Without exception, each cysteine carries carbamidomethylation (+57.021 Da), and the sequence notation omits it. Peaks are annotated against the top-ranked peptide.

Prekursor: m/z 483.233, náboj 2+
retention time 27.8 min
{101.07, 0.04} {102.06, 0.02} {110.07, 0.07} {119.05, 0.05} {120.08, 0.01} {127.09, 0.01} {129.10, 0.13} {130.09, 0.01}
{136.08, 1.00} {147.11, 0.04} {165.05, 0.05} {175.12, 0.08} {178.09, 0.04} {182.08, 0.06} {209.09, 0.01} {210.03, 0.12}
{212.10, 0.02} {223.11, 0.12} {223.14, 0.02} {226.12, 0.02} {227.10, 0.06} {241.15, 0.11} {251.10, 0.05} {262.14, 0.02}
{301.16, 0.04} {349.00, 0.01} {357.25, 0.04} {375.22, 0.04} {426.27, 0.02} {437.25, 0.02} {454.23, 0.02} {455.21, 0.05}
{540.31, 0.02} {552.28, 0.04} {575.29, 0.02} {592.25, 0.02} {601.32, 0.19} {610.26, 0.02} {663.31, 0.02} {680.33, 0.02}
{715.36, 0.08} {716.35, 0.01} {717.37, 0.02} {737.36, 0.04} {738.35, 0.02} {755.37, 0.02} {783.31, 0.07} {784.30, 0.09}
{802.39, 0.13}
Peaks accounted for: 102.06 is imm(E); 129.10 is y1-H2O; 130.09 is y1-NH3; 136.08 is imm(Y); 147.11 is y1; 209.09 is internal PE-H2O; 212.10 is internal NP; 223.11 is a2; 227.10 is internal PE; 251.10 is b2; 262.14 is y2; 301.16 is y5(2+); 375.22 is y3; 454.23 is internal NPEL; 455.21 is internal PELD; 601.32 is y5; 715.36 is y6; 802.39 is y7
Sequence: YSNPELDK (confidence 99%)
Modified residues: none | Calculated mass: 964.4502 Da | Bonds covered: 6 of 7

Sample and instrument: Proteins were digested with trypsin. The measurements used Q Exactive HF as the mass spectrometer and HCD for fragmentation.